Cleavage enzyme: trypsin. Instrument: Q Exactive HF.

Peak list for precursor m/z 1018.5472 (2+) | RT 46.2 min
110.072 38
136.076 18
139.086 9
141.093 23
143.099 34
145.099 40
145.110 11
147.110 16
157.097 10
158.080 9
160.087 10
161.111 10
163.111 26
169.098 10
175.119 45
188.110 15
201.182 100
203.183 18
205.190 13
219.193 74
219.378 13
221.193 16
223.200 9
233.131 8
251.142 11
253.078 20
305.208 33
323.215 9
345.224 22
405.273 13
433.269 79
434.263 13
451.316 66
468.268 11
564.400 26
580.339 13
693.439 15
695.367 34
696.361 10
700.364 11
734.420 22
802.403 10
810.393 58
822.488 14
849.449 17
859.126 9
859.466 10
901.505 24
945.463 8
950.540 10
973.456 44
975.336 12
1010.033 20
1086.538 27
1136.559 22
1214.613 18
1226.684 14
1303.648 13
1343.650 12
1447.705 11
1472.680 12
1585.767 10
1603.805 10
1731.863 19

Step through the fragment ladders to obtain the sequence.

A neutral mass of 2035.080 Da follows from the precursor at m/z 1018.5472 with charge 2+.

Reading from the C-terminal end, the y series starts at water plus a proton (19.018):
y1 451.316: +432.298 = K(+304.21)
y2 564.400: +113.084 = L/I
y3 693.439: +129.039 = E
y4 822.488: +129.049 = E
y5 950.540: +128.052 = Q
y7 1226.684: +276.144 = tentatively L/I + Y, order unknown
y 1603.805: +377.121 = a stretch of undetermined residues
Going from the last y ion to the whole peptide (MH+): 432.28 = Q with the terminal +304.21

b series read N-terminus first; origin at a proton (1.007):
b1 433.269: +432.262 = Q with the terminal +304.21
b2 580.339: +147.070 = F
b3 695.367: +115.028 = D
b4 810.393: +115.026 = D
b5 973.456: +163.063 = Y
b6 1086.538: +113.082 = L/I
b7 1214.613: +128.075 = Q
b8 1343.650: +129.037 = E
b9 1472.680: +129.030 = E
b10 1585.767: +113.087 = L/I
From the final b ion to the full peptide (MH+, water subtracted): 432.31 = K(+304.21)

The peptide assignment is (+304.21)-QFDDYLQEELK(+304.21), for which the calculated mass is 2035.072 Da. The mass differences alone cannot distinguish L from I.

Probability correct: 99%
Fragment annotation:
| m/z | ion |
|---|---|
| 136.076 | immonium Y |
| 405.273 | a_1 |
| 433.269 | b_1 |
| 451.316 | y_1 |
| 564.400 | y_2 |
| 580.339 | b_2 |
| 693.439 | y_3 |
| 695.367 | b_3 |
| 802.403 | y_10^2 |
| 810.393 | b_4 |
| 822.488 | y_4 |
| 945.463 | a_5 |
| 950.540 | y_5 |
| 973.456 | b_5 |
| 1010.033 | precursor-17^2 |
| 1086.538 | b_6 |
| 1214.613 | b_7 |
| 1226.684 | y_7 |
| 1343.650 | b_8 |
| 1472.680 | b_9 |
| 1585.767 | b_10 |
| 1603.805 | y_10 |